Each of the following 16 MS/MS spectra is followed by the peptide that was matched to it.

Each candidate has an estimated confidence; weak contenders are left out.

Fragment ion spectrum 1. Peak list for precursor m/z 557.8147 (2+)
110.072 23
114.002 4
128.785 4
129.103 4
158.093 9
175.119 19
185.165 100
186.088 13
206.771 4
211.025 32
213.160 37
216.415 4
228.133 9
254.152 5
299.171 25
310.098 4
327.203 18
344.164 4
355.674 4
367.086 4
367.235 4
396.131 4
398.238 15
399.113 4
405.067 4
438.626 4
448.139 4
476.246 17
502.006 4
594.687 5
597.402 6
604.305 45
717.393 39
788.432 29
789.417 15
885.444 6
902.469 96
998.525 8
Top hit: VLNAIQTAER (firm, 99%)
Explained intensity: 76%
Explained peaks: 158.09 y1-NH3 | 175.12 y1 | 185.17 a2 | 186.09 NA internal | 213.16 b2 | 228.13 LN internal | 299.17 LNA internal | 327.20 b3 | 398.24 b4 | 476.25 y4 | 604.31 y5 | 717.39 y6 | 788.43 y7 | 885.44 y8-NH3 | 902.47 y8 | 998.53 y9-NH3

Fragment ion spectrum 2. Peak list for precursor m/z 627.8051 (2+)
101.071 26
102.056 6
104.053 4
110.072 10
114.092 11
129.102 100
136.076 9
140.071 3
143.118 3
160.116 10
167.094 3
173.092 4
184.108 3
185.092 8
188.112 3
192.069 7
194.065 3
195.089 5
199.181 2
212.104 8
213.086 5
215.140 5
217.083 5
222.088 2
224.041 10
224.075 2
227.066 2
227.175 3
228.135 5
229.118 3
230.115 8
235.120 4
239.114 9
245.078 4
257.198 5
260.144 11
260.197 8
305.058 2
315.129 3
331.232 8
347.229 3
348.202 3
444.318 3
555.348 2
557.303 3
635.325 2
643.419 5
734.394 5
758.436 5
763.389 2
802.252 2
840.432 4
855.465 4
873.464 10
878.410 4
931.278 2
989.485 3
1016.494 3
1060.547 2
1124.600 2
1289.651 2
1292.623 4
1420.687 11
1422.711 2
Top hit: THDDYIYSLK (good, 90%)
Explained intensity: 34%
Explained peaks: 110.07 immonium H | 129.10 y1-H2O | 136.08 immonium Y | 239.11 b2 | 260.20 y2 | 347.23 y3 | 1016.49 y8

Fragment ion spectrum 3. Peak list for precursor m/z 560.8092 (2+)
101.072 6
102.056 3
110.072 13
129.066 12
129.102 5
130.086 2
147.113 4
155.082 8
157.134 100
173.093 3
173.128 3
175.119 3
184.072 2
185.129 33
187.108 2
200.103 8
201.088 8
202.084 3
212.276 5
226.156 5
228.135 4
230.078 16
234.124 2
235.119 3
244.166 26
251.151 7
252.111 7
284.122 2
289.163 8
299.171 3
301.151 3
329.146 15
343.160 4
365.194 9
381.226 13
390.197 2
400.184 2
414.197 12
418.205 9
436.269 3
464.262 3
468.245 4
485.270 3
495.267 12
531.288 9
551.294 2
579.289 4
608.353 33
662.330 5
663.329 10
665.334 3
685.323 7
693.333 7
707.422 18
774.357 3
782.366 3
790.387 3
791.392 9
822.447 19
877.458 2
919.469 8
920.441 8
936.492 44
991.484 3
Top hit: ALNDVLNHPK (firm, 99%)
Explained intensity: 69%
Explained peaks: 110.07 immonium H | 129.10 y1-H2O | 130.09 y1-NH3 | 147.11 y1 | 157.13 a2 | 185.13 b2 | 202.08 ND-CO internal | 226.16 y2-H2O | 228.14 LN internal | 230.08 ND internal | 235.12 HP internal | 244.17 y2 | 252.11 NH internal | 299.17 b3 | 329.15 NDV internal | 343.16 LND internal | 365.19 LNH internal | 381.23 y3 | 414.20 b4 | 464.26 VLNH internal | 495.27 y4 | 608.35 y5 | 707.42 y6 | 822.45 y7 | 877.46 b8 | 919.47 y8-NH3 | 936.49 y8

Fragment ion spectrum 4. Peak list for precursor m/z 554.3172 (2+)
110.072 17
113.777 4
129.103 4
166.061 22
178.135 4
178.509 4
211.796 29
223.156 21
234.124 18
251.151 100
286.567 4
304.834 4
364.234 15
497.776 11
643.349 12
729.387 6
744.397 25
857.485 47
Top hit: LHITPNERK (firm, 99%)
Explained intensity: 73%
Explained peaks: 110.07 immonium H | 129.10 y1-H2O | 223.16 a2 | 251.15 b2 | 364.23 b3 | 497.78 y8 2+ | 643.35 y5 | 744.40 y6 | 857.49 y7

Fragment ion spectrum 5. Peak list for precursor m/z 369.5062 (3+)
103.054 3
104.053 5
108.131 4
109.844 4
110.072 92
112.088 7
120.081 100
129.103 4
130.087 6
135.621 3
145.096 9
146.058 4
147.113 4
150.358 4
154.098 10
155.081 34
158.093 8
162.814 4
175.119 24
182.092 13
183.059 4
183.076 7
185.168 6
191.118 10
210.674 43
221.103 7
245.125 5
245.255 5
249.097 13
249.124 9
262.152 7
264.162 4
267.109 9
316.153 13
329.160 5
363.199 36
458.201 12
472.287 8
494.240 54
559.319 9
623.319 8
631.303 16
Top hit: QAFEHMTSR (firm, 99%)
Explained intensity: 68%
Explained peaks: 104.05 immonium M | 110.07 immonium H | 112.09 immonium R-NH3 | 120.08 immonium F | 158.09 y1-NH3 | 175.12 y1 | 182.09 b2-H2O | 183.08 b2-NH3 | 245.13 y2-NH3 | 249.10 EH-H2O internal | 262.15 y2 | 267.11 EH internal | 316.15 y5 2+ | 329.16 b3-H2O | 363.20 y3 | 458.20 b4-H2O | 494.24 y4 | 631.30 y5

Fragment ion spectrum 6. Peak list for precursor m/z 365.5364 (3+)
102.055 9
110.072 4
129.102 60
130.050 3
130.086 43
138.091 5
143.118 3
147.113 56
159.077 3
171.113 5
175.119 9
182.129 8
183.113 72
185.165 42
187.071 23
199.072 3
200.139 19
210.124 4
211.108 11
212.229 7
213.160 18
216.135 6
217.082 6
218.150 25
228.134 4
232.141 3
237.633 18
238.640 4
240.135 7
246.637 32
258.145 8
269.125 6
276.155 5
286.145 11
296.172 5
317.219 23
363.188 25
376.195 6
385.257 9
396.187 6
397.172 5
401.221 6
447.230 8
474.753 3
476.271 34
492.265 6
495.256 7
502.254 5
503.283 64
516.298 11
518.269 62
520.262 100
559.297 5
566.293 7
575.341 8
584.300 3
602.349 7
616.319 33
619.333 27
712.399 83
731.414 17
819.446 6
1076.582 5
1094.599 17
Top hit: ERPHVLSEK (firm, 99%)
Explained intensity: 45%
Explained peaks: 102.06 a1 | 110.07 immonium H | 129.10 y1-H2O | 130.09 y1-NH3 | 147.11 y1 | 238.64 y4 2+ | 258.15 y2-H2O | 269.13 b2-NH3 | 276.16 y2 | 363.19 y3 | 401.22 b7-H2O 2+ | 474.75 b8 2+ | 476.27 y4 | 492.27 a4 | 502.25 b4-H2O | 520.26 b4 | 575.34 y5 | 619.33 b5 | 712.40 y6 | 819.45 b7 | 1094.60 prec

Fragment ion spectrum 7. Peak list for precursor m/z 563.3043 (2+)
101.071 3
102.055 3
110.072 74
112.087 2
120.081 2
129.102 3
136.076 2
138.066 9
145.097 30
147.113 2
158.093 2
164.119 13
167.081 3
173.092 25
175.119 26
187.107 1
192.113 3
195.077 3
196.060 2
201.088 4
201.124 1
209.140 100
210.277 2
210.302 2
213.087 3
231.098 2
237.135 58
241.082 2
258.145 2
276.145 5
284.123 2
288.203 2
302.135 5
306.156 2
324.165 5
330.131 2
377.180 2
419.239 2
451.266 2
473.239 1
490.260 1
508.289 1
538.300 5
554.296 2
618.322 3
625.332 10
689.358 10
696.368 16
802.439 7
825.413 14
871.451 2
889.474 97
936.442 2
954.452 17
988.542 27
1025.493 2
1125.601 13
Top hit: HVSIAQLSDR (firm, 99%)
Explained intensity: 68%
Explained peaks: 101.07 immonium Q | 110.07 immonium H | 112.09 immonium R-NH3 | 158.09 y1-NH3 | 175.12 y1 | 187.11 VS internal | 201.12 SI internal | 209.14 a2 | 237.14 b2 | 306.16 b3-H2O | 324.17 b3 | 377.18 y3 | 419.24 b4-H2O | 473.24 y4-NH3 | 490.26 y4 | 508.29 b5 | 554.30 prec-H2O 2+ | 618.32 y5 | 689.36 y6 | 802.44 y7 | 889.47 y8 | 988.54 y9 | 1125.60 prec

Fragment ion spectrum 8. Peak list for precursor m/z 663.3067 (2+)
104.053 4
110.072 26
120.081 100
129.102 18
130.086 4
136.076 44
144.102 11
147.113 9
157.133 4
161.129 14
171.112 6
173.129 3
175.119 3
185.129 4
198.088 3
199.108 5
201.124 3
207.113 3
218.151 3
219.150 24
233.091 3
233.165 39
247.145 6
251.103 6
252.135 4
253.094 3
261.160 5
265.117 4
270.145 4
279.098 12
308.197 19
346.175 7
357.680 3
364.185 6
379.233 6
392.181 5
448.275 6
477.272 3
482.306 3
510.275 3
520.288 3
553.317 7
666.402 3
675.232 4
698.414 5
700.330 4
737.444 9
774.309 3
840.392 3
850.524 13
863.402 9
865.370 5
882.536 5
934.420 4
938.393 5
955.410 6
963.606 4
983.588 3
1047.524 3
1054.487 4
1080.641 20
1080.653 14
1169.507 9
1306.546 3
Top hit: YDLAYYTSMAK (firm, 99%)
Explained intensity: 23%
Explained peaks: 104.05 immonium M | 129.10 y1-H2O | 130.09 y1-NH3 | 136.08 immonium Y | 147.11 y1 | 201.12 y2-NH3 | 218.15 y2 | 251.10 a2 | 279.10 b2 | 364.19 a3 | 392.18 b3 | 700.33 y6 | 863.40 y7 | 934.42 y8 | 1047.52 y9

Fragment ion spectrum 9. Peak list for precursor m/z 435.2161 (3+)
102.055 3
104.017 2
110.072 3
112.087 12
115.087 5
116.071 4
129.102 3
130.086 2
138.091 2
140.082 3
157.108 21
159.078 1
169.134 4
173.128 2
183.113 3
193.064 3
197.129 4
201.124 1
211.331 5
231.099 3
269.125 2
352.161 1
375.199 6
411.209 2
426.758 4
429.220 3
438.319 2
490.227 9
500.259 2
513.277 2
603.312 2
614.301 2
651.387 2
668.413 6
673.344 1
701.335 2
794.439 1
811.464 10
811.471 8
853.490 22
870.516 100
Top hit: RNASAGGSLDAER (good, 90%)
Explained intensity: 24%
Explained peaks: 102.06 immonium E | 112.09 immonium R-NH3 | 157.11 y1-H2O | 375.20 y3 | 411.21 b4-H2O | 429.22 b4 | 490.23 y4 | 500.26 b5 | 603.31 y5 | 614.30 b7 | 673.34 a8 | 701.34 b8

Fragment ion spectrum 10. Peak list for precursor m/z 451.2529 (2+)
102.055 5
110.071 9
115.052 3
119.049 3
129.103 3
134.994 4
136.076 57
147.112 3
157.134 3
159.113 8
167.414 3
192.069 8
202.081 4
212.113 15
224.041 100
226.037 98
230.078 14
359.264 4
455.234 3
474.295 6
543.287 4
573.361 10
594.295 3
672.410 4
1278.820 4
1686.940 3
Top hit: NDVVDLVK (good, 90%)
Explained intensity: 12%
Explained peaks: 129.10 y1-H2O | 147.11 y1 | 202.08 a2 | 230.08 b2 | 359.26 y3 | 474.30 y4 | 573.36 y5

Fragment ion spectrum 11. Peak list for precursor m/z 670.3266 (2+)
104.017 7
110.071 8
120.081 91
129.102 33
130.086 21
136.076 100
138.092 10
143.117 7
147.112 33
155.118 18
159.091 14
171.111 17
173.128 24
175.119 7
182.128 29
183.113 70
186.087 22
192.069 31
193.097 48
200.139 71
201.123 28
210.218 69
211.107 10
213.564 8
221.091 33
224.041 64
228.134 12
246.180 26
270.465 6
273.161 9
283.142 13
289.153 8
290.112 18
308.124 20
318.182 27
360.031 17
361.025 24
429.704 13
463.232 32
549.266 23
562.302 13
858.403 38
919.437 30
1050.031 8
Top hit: GYSLGNWVC[+71.0371]AAK (good, 90%)
Explained peaks: 129.10 y1-H2O | 130.09 y1-NH3 | 136.08 immonium Y | 147.11 y1 | 159.09 immonium W | 193.10 a2 | 200.14 y2-H2O | 201.12 y2-NH3 | 221.09 b2 | 290.11 b3-H2O | 308.12 b3 | 463.23 y4 | 562.30 y5 | 919.44 y8

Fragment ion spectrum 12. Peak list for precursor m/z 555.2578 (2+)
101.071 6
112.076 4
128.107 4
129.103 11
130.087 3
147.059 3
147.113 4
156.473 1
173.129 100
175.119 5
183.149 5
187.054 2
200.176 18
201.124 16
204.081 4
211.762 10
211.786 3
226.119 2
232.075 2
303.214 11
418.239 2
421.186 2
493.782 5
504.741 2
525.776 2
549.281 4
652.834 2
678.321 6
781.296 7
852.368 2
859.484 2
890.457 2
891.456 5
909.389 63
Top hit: TVGC[+71.0371]EMDRK (good, 90%)
Explained peaks: 129.10 y1-H2O | 130.09 y1-NH3 | 147.11 y1 | 173.13 a2 | 201.12 b2 | 204.08 GC[+71.0371]-CO internal | 232.08 GC[+71.0371] internal | 303.21 y2 | 418.24 y3 | 504.74 y8 2+ | 549.28 y4 | 678.32 y5 | 852.37 y6 | 909.39 y7

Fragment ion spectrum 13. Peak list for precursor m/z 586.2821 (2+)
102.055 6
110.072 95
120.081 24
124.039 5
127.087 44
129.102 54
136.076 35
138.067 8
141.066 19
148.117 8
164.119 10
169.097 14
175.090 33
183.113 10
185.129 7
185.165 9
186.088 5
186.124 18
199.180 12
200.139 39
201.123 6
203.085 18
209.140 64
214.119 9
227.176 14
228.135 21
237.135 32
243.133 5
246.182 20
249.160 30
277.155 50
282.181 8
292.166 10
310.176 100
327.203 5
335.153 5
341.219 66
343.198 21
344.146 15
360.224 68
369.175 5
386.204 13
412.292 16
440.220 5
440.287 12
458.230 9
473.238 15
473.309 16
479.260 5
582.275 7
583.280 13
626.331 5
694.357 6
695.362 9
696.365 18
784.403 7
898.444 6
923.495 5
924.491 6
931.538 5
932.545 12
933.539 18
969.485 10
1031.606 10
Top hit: AMANGTFGQFK (good, 90%)
Explained intensity: 17%
Explained peaks: 120.08 immonium F | 129.10 y1-H2O | 175.09 a2 | 203.09 b2 | 277.16 y2-NH3 | 479.26 y4 | 626.33 y5 | 784.40 y7 | 898.44 y8 | 969.49 y9

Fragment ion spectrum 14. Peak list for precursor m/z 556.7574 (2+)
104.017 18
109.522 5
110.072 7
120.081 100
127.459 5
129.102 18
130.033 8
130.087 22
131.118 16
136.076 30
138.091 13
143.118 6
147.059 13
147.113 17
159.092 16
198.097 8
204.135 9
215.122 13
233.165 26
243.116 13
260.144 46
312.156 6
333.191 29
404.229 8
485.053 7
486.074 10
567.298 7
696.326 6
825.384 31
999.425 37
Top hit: LC[+71.0371]EEYAWK (good, 90%)
Explained peaks: 129.10 y1-H2O | 130.09 y1-NH3 | 136.08 immonium Y | 147.11 y1 | 159.09 immonium W | 260.14 a2 | 333.19 y2 | 404.23 y3 | 567.30 y4 | 696.33 y5 | 825.38 y6 | 999.43 y7

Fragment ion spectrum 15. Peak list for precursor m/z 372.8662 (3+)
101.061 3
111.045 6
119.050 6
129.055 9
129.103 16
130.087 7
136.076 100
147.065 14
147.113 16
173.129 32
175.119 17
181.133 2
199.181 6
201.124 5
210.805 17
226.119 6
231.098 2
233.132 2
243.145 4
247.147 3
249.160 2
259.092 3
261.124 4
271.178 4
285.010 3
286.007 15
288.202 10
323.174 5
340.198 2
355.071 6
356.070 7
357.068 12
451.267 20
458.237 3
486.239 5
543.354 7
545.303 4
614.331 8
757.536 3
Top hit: KNPYYYLR (firm, 99%)
Explained intensity: 47%
Explained peaks: 136.08 immonium Y | 175.12 y1 | 226.12 b2-NH3 | 243.15 b2 | 261.12 PY internal | 271.18 y2-NH3 | 288.20 y2 | 323.17 b3-NH3 | 340.20 b3 | 451.27 y3 | 486.24 b4-NH3 | 614.33 y4

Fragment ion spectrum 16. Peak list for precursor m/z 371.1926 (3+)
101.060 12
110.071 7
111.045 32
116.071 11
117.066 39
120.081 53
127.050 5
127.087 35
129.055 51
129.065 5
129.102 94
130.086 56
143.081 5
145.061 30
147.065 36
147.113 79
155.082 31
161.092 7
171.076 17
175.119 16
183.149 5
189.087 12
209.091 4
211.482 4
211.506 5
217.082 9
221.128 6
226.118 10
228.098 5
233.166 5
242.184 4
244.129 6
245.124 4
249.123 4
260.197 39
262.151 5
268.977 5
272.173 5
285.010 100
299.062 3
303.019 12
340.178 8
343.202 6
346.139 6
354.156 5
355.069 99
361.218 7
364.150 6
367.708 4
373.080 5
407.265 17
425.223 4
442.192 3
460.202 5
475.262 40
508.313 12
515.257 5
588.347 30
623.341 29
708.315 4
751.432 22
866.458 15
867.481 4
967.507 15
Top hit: GSTDKDTFLK (firm, 99%)
Explained intensity: 44%
Explained peaks: 117.07 a2 | 120.08 immonium F | 127.05 b2-H2O | 129.10 y1-H2O | 130.09 y1-NH3 | 145.06 b2 | 147.11 y1 | 228.10 b3-H2O | 242.18 y2-H2O | 260.20 y2 | 346.14 DTF-H2O internal | 364.15 DTF internal | 367.71 y6-NH3 2+ | 407.27 y3 | 425.22 y7-NH3 2+ | 460.20 TDKD internal | 508.31 y4 | 623.34 y5 | 751.43 y6 | 866.46 y7 | 967.51 y8

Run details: Sample from Bacillus subtilis subsp. subtilis str. 168. Protein cleavage by trypsin. The peptides were measured on Q Exactive.